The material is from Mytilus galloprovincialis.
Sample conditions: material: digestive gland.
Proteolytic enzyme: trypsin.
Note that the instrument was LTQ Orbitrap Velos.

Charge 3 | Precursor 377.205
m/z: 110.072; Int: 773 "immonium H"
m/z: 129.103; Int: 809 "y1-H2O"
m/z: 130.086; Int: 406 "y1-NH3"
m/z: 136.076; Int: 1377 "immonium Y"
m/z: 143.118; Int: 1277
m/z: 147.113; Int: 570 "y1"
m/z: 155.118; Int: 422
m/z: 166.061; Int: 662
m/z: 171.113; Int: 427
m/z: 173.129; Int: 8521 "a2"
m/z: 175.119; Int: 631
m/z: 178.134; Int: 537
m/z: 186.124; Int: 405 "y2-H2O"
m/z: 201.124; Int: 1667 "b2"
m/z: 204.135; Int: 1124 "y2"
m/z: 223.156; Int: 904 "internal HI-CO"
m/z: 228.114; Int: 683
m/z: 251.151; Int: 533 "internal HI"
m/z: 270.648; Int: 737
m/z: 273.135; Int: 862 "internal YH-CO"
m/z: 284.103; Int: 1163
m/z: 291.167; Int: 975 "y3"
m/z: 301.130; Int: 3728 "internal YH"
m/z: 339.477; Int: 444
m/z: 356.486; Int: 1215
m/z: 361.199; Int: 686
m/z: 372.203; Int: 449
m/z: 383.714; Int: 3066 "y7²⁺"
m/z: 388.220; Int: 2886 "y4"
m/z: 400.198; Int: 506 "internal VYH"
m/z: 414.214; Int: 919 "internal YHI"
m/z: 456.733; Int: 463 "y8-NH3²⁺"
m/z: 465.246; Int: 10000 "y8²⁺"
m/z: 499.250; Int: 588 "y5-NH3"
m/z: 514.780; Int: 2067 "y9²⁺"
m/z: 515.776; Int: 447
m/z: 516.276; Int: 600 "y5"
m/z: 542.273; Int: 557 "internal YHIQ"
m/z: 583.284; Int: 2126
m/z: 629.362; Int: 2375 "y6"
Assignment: TVYHIQPSGK (near certain, 99%)
PTMs: none
Formula: C51H80N14O15
Calculated monoisotopic mass: 1128.5928 Da
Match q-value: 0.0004
Species: Mytilus galloprovincialis
Stretches of unproven order: none